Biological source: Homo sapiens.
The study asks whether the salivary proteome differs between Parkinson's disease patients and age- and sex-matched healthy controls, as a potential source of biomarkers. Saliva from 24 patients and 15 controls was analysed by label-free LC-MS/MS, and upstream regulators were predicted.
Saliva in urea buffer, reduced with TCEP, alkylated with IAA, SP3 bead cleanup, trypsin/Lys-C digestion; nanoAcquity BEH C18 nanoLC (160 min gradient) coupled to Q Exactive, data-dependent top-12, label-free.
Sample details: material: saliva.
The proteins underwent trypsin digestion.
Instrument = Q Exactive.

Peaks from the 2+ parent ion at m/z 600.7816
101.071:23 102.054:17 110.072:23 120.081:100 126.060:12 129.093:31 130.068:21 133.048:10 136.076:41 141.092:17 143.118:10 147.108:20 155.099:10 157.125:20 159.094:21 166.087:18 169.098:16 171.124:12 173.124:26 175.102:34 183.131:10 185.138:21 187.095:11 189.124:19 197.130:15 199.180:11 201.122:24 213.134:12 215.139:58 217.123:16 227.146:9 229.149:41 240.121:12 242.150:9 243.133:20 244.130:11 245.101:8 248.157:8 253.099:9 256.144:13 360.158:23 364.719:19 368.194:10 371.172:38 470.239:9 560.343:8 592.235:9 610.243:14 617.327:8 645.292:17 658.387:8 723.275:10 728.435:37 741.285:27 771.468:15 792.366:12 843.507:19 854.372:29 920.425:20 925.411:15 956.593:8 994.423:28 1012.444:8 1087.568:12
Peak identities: {"y2 +LG": 189.124, "b5": 610.243, "b6 +M": 741.285, "b7 +L": 854.372, "b8 +A": 925.411, "b9 +S": 1012.444, "b5-H2O": 592.235, "b6-H2O": 723.275, "b9-H2O": 994.423, "a1": 102.054, "Imm-H": 110.072}
Shortlist:
1. EDLHDMLASLG | 99%
Mods: none | Precursor mass error: -0.5 ppm | Matched intensity: 16% | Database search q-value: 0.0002 | Specificity: one end was not made by the enzyme | Order not shown by the fragments: E1-D5, L10-G11